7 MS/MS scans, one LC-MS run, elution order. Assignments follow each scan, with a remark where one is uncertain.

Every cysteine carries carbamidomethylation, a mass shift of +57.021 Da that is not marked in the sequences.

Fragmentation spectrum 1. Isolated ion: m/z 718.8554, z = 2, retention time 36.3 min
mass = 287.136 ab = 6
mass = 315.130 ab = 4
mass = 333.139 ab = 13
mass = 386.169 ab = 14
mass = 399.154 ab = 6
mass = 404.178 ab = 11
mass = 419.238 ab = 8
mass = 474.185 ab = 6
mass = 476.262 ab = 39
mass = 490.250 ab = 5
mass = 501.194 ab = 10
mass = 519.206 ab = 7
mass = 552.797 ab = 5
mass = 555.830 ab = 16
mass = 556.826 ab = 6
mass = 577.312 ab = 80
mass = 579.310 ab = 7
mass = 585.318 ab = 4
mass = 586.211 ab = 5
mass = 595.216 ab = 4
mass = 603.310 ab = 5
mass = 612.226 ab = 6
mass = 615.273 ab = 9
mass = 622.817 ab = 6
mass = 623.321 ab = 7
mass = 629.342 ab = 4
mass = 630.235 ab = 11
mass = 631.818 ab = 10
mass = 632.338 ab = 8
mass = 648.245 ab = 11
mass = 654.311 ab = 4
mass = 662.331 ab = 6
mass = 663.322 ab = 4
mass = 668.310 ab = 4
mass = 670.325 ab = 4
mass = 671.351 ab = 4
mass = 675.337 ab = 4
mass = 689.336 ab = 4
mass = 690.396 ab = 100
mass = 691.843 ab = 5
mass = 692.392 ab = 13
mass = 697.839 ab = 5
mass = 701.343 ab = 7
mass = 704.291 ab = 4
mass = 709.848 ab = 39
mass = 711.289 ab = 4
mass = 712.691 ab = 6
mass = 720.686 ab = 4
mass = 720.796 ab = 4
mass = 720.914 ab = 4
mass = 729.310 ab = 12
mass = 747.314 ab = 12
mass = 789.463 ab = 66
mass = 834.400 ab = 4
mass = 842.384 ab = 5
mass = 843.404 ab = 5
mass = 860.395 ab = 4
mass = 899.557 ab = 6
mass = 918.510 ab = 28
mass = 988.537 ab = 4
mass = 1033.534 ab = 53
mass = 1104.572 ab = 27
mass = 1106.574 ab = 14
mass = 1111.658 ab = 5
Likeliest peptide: SSGTADEVLTGMLR
Confidence: very high
Other candidates: none
Mods: none; Explained intensity: 73%; Order not fixed by the main ion series: M12-R14
Matched peaks: 419.24 -> y_3, 476.26 -> y_4, 577.31 -> y_5, 690.40 -> y_6, 789.46 -> y_7, 918.51 -> y_8, 1033.53 -> y_9, 1104.57 -> y_10, 552.80 -> y_10++, 603.31 -> y_11++, 631.82 -> y_12++, 675.34 -> y_13++, 333.14 -> b_4, 404.18 -> b_5, 519.21 -> b_6, 648.25 -> b_7, 747.31 -> b_8, 860.40 -> b_9, 622.82 -> y_12-H2O++, 315.13 -> b_4-H2O, 386.17 -> b_5-H2O, 501.19 -> b_6-H2O, 630.24 -> b_7-H2O, 729.31 -> b_8-H2O, 842.38 -> b_9-H2O, 709.85 -> p-H2O++, 623.32 -> y_12-H2O++ iso1

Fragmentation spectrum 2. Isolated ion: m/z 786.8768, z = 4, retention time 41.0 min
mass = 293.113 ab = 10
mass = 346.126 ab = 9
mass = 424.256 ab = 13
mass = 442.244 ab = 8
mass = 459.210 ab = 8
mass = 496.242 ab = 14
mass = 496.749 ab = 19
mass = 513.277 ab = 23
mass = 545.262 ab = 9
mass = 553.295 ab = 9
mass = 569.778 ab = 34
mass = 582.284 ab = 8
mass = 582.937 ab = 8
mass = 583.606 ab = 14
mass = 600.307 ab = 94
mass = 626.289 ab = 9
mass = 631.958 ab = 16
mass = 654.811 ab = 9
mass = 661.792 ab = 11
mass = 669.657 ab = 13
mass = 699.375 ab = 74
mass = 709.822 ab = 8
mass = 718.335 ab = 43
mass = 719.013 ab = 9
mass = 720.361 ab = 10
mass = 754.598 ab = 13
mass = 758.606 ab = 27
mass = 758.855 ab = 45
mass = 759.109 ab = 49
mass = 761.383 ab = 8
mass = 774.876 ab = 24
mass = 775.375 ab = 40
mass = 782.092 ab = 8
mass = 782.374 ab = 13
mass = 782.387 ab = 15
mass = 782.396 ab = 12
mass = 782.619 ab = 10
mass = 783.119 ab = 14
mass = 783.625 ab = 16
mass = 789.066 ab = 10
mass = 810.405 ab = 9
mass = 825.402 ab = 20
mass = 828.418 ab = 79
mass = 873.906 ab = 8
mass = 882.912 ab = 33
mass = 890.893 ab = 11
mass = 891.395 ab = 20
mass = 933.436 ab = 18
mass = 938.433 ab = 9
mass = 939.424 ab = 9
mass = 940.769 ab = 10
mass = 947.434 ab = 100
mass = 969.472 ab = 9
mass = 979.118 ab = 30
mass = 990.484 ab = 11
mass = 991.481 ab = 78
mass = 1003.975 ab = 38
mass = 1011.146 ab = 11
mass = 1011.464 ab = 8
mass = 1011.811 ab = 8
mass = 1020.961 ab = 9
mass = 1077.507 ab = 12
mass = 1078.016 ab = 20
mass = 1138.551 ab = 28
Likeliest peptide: LPNVELMHNDSGQITDEIFYEVSAGHTK
Confidence: very high
Other candidates: none
Mods: none; Explained intensity: 74%; Order not fixed by the main ion series: P2-N3, L6-D10, S11-Q13, G25-K28
Matched peaks: 442.24 -> y_4, 513.28 -> y_5, 600.31 -> y_6, 699.38 -> y_7, 828.42 -> y_8, 991.48 -> y_9, 496.24 -> y_9++, 1138.55 -> y_10, 569.78 -> y_10++, 940.77 -> y_25+++, 1011.15 -> y_27+++, 758.61 -> y_27++++, 424.26 -> b_4, 553.30 -> b_5, 582.28 -> b_10++, 718.34 -> b_13++, 774.88 -> b_14++, 825.40 -> b_15++, 882.91 -> b_16++, 947.43 -> b_17++, 1003.98 -> b_18++, 1077.51 -> b_19++, 810.41 -> y_8-H2O, 709.82 -> b_13-NH3++, 873.91 -> b_16-H2O++, 938.43 -> b_17-H2O++, 782.37 -> p-H2O++++, 782.62 -> p-NH3++++, 293.11 -> int(YE), 346.13 -> int(TDE), 459.21 -> int(ITDE), 758.86 -> y_27++++ iso1, 759.11 -> y_27++++ iso2, 775.38 -> b_14++ iso1, 1078.02 -> b_19++ iso1

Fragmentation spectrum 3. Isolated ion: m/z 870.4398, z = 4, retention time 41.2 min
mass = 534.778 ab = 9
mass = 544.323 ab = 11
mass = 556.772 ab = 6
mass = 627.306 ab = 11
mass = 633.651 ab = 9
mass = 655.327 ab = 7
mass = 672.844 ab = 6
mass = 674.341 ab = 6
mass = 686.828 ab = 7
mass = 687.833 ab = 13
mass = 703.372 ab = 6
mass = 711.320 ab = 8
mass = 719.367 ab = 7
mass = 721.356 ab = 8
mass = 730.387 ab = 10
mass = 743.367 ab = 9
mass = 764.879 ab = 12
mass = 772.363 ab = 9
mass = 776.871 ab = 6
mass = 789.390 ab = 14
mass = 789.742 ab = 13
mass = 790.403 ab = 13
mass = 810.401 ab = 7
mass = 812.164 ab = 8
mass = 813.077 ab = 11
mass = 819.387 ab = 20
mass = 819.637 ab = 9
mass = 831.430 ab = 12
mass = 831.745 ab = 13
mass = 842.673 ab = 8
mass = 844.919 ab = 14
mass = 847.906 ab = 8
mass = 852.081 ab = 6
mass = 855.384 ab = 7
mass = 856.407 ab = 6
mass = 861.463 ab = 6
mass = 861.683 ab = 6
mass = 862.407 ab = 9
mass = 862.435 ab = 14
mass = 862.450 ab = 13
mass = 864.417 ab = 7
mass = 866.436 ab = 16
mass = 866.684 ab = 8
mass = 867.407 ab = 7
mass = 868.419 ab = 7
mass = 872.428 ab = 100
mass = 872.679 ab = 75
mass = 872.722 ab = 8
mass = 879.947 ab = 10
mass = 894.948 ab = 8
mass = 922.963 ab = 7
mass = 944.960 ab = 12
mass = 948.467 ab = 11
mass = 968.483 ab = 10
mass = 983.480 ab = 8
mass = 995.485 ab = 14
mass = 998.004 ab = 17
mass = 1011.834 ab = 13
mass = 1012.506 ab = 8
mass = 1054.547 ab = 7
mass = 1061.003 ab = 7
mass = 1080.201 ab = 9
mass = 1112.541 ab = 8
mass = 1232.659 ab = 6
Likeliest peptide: IQGFKDFFEPYLVHSFTIGHAGSDISHLTSK
Confidence: low
Other candidates: none
Matched peaks: 655.33 -> y_13++, 789.74 -> y_22+++, 1011.83 -> y_27+++, 983.48 -> b_8, 1112.54 -> b_9, 556.77 -> b_9++, 686.83 -> b_11++, 743.37 -> b_12++, 831.43 -> b_22+++, 819.39 -> b_7-NH3

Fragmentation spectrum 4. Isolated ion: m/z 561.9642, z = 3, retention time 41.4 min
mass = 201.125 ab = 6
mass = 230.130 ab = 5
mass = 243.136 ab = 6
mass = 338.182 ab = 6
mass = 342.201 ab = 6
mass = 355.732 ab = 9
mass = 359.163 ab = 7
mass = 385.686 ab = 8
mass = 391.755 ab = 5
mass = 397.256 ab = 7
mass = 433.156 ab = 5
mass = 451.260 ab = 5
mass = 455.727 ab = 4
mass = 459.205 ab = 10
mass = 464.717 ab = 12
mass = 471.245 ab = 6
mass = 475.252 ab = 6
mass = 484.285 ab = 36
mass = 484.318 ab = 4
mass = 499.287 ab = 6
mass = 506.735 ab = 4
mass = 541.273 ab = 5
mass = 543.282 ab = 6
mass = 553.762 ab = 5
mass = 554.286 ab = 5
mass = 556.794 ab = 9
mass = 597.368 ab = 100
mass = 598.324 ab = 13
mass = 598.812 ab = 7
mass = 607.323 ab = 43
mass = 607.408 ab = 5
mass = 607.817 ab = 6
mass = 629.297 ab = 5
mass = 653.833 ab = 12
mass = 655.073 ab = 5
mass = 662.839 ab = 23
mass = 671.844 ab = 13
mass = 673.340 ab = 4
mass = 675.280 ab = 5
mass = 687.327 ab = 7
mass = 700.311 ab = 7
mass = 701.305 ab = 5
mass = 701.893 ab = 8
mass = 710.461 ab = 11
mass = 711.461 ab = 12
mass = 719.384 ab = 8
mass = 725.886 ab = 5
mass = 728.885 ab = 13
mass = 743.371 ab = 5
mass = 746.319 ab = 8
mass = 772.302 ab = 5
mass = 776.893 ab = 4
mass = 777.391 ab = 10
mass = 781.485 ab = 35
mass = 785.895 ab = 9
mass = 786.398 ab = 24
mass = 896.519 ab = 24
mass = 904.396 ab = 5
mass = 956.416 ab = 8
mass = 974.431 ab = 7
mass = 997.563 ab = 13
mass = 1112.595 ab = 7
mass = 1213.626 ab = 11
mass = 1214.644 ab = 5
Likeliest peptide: IDLETDTDAILSHLK
Confidence: very high
Other candidates: none
Mods: none; Explained intensity: 68%; Order not fixed by the main ion series: D2-L3, H13-K15
Matched peaks: 397.26 -> y_3, 484.29 -> y_4, 597.37 -> y_5, 710.46 -> y_6, 355.73 -> y_6++, 781.49 -> y_7, 896.52 -> y_8, 997.56 -> y_9, 499.29 -> y_9++, 1112.60 -> y_10, 556.79 -> y_10++, 1213.63 -> y_11, 607.32 -> y_11++, 671.84 -> y_12++, 785.90 -> y_14++, 342.20 -> b_3, 471.25 -> b_4, 687.33 -> b_6, 974.43 -> b_9, 598.32 -> y_11-H2O++, 598.81 -> y_11-NH3++, 662.84 -> y_12-H2O++, 719.38 -> y_13-H2O++, 776.89 -> y_14-H2O++, 777.39 -> y_14-NH3++, 554.29 -> b_5-H2O, 956.42 -> b_9-H2O, 201.13 -> a_2, 338.18 -> int(LSH), 433.16 -> int(TDTD), 459.21 -> int(DLET)

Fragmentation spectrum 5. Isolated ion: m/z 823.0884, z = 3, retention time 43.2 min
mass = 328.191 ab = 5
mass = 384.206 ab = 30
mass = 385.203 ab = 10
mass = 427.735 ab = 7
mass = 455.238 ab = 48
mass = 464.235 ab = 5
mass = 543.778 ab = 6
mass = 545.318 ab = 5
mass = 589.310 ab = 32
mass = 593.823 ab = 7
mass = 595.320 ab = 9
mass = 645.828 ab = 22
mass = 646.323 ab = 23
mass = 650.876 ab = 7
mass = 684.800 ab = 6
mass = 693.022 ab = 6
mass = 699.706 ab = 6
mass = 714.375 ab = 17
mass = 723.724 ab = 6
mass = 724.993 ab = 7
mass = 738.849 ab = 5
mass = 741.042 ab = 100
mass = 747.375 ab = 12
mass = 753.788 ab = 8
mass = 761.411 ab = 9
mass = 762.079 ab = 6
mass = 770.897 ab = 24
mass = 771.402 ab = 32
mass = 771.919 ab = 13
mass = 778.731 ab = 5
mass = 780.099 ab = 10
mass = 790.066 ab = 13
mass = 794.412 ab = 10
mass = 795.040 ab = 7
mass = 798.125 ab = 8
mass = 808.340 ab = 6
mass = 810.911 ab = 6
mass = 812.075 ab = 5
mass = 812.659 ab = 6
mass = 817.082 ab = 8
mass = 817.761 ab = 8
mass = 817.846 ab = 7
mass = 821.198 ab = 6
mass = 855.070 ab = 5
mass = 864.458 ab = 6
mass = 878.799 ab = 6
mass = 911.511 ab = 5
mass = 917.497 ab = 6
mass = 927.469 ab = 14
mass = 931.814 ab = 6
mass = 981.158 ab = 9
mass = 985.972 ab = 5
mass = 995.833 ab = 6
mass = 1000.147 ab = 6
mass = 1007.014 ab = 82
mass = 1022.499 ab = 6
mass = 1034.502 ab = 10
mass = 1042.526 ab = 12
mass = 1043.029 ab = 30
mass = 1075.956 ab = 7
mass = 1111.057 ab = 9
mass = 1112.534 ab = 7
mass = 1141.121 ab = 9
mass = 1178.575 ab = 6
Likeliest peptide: VFHAPFLDIHPGFELLGSWER
Confidence: high
Other candidates: none
Mods: none; Explained intensity: 57%; Order not fixed by the main ion series: P5-D8, I9-H10, P11-L15, G17-R21
Matched peaks: 747.38 -> y_6, 645.83 -> y_11++, 770.90 -> y_13++, 1007.01 -> y_17++, 1042.53 -> y_18++, 1111.06 -> y_19++, 741.04 -> y_19+++, 790.07 -> y_20+++, 384.21 -> b_3, 455.24 -> b_4, 927.47 -> b_8, 464.24 -> b_8++, 589.31 -> b_10++, 917.50 -> b_16++, 817.08 -> p-H2O+++, 646.32 -> y_11++ iso1, 771.40 -> y_13++ iso1

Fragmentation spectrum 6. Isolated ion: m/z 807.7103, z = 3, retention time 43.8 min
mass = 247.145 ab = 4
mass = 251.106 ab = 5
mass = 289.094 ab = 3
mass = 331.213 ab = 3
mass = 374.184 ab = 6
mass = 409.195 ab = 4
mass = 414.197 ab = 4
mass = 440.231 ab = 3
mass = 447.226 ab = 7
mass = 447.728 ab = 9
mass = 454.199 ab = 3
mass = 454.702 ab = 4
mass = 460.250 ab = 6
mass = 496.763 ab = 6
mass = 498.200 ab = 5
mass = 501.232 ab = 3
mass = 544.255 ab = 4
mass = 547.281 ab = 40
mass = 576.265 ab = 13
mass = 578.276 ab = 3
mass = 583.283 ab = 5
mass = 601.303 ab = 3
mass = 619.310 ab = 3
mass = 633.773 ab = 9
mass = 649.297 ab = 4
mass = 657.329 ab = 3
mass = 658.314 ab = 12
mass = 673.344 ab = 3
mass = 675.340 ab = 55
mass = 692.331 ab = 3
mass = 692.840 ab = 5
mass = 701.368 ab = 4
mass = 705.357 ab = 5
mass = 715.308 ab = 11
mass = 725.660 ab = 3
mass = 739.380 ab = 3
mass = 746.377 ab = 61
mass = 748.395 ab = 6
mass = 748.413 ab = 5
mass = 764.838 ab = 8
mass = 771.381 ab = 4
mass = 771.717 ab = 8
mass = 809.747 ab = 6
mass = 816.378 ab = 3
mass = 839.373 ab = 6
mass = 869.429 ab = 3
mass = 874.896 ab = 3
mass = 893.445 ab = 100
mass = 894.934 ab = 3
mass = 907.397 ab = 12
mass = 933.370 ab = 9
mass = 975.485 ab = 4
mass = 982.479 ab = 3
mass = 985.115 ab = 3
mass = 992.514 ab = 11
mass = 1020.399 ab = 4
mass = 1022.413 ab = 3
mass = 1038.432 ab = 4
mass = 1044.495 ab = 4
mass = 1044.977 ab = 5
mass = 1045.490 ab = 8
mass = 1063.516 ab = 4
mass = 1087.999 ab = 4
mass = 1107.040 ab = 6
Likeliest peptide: FVSPSTQCMIDYVFAQSEVGR
Confidence: very high
Other candidates: none
Mods: only the fixed ones; Explained intensity: 62%; Order not fixed by the main ion series: F1-V2, P4-T6, Q7-C8, I10-Y12, V19-R21
Matched peaks: 331.21 -> y_3, 460.25 -> y_4, 547.28 -> y_5, 675.34 -> y_6, 746.38 -> y_7, 893.45 -> y_8, 447.23 -> y_8++, 992.51 -> y_9, 496.76 -> y_9++, 1044.50 -> y_18++, 1088.00 -> y_19++, 725.66 -> y_19+++, 247.15 -> b_2, 619.31 -> b_6, 907.40 -> b_8, 1038.43 -> b_9, 657.33 -> y_6-H2O, 658.31 -> y_6-NH3, 975.49 -> y_9-NH3, 601.30 -> b_6-H2O, 289.09 -> int(QC), 414.20 -> int(PSTQ)

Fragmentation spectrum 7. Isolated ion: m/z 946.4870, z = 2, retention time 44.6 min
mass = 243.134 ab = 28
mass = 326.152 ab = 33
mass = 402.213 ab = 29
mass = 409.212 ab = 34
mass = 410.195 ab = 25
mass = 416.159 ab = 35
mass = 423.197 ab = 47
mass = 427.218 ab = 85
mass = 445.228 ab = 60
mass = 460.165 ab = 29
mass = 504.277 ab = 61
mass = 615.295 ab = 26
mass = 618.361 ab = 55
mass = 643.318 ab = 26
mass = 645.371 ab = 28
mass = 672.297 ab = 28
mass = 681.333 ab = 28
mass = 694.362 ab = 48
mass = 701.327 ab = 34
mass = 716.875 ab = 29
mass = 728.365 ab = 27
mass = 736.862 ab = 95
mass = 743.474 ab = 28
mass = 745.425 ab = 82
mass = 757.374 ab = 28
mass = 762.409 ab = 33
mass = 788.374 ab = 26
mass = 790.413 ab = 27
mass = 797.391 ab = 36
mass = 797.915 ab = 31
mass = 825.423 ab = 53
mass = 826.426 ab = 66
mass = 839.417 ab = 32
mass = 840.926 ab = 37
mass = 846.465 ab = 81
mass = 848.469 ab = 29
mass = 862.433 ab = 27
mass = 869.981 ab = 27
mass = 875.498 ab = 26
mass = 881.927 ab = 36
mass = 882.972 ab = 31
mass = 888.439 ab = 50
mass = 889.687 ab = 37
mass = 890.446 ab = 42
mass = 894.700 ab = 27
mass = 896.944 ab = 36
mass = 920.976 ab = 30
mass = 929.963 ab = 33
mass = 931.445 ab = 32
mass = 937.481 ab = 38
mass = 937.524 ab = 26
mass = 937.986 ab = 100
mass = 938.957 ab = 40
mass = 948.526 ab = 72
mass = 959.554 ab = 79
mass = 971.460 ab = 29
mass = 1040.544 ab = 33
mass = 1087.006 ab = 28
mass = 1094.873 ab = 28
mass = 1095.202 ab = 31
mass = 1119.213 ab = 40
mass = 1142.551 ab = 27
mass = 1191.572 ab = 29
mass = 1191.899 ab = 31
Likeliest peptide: ELTTIDEMLTQIDTIR
Confidence: high
Other candidates: none
Mods: none; Explained intensity: 22%; Order not fixed by the main ion series: E1-L2, I5-M8, Q11-I12, D13-R16
Matched peaks: 504.28 -> y_4, 745.43 -> y_6, 846.47 -> y_7, 959.55 -> y_8, 825.42 -> y_14++, 243.13 -> b_2, 445.23 -> b_4, 427.22 -> b_4-H2O, 937.48 -> p-H2O++

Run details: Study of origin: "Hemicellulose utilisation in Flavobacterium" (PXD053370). The sample was taken from Flavobacterium sp. F52. The digestion used trypsin. The mass spectrometer used for acquisition was Orbitrap Fusion.